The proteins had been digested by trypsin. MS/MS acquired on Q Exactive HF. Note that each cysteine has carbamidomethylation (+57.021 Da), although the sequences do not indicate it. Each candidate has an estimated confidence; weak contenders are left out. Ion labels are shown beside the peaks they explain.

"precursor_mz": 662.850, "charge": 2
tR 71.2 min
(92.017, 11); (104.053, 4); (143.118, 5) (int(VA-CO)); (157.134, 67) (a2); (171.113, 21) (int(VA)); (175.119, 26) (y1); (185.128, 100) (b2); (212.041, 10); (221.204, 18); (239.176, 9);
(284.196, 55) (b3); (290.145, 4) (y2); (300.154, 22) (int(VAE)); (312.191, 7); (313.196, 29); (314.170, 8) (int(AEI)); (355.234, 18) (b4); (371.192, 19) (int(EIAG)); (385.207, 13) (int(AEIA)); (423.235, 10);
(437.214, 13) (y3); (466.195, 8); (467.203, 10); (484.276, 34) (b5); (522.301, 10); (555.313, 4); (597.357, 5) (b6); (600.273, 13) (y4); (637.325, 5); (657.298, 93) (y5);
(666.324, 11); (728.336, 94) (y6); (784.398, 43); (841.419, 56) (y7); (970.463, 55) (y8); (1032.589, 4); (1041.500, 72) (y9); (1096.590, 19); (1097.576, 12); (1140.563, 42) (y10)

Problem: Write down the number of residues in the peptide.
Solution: It contains 12 residues.

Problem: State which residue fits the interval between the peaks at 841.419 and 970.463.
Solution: Gap 129.044: glutamate (E), residue mass 129.043.

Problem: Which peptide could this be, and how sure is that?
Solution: {"AIVAEIAGYFDR": "almost certain"}

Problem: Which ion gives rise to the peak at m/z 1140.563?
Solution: The ion y10 accounts for m/z 1140.563: the last 10 residues (VAEIAGYFDR), charge 1+.